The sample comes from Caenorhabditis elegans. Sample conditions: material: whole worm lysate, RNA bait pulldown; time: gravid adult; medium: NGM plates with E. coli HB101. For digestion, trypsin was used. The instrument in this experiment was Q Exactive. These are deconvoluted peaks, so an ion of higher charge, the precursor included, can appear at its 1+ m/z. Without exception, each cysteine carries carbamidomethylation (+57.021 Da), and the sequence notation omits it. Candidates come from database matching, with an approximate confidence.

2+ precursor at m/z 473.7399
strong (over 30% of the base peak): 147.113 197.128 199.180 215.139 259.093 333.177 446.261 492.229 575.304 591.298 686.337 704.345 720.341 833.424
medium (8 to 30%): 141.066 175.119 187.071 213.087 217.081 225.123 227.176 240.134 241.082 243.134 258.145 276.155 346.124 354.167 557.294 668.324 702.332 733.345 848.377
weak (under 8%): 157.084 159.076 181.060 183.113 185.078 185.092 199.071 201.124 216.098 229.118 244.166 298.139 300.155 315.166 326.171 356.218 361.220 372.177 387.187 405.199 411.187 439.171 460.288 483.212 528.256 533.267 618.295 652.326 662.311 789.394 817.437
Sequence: ELEELGEK
Certainty: 99%
Modified residues: none; Explained intensity: 47%; From protein: Myosin-4 (unc-54, P02566); Measured neutral mass: 945.465 Da; Order not shown by the fragments: none
Interpreted peaks: 147.113 y1, 159.076 int GE-CO, 187.071 int GE, 215.139 a2, 225.123 b2-H2O, 241.082 int EE-H2O, 243.134 b2, 258.145 y2-H2O, 259.093 int EE, 276.155 y2, 300.155 int ELG, 315.166 y3-H2O, 333.177 y3, 354.167 b3-H2O, 372.177 b3, 446.261 y4, 483.212 b4-H2O, 557.294 y5-H2O, 575.304 y5, 686.337 y6-H2O, 704.345 y6, 817.437 y7